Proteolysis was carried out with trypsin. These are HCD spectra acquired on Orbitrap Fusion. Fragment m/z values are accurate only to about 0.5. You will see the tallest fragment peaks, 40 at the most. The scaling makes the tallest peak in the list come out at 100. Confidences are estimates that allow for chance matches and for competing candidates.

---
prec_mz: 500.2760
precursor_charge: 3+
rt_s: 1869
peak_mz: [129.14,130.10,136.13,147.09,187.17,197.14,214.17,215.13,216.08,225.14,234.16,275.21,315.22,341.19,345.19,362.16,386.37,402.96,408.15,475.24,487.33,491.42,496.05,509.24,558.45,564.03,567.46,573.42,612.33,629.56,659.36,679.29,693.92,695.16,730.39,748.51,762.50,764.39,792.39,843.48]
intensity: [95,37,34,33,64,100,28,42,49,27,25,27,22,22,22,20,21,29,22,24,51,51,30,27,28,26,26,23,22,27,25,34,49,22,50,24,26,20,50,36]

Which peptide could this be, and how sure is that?
* ELEANVLATAPDKK (99%)

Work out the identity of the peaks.
mz,ion
129.14,y1-H2O
147.09,y1
215.13,a2
225.14,b2-H2O
275.21,y2
487.33,y4
558.45,y5
659.36,y6
730.39,y7
843.48,y8